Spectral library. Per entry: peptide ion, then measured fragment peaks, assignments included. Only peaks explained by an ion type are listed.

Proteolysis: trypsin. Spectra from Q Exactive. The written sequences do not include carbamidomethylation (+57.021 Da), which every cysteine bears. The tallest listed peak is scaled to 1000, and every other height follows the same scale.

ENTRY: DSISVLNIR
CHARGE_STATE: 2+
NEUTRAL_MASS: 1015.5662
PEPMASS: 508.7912
n	Product m/z	rel_int	label
1	72.08	63	imm V
2	86.10	957	imm L/I
3	158.09	20	y1-NH3
4	159.11	21	int SV-CO
5	173.13	64	int SI-CO
6	175.07	72	a2
7	175.12	112	y1
8	183.11	17	int SI-H2O
9	185.06	24	b2-H2O
10	187.11	22	int SV
11	200.14	20	int LN-CO
12	201.12	49	int SI
13	203.07	77	b2
14	228.13	52	int LN
15	271.18	21	y2-NH3
16	288.20	25	y2
17	298.14	68	b3-H2O
18	385.17	66	b4-H2O
19	385.22	33	y3-NH3
20	402.25	75	y3
21	414.24	28	int SVLN
22	498.30	20	y4-NH3
23	515.33	277	y4
24	614.40	215	y5
25	683.42	17	y6-H2O
26	684.41	21	y6-NH3
27	701.43	1000	y6
28	814.52	115	y7
Match probability: 0.99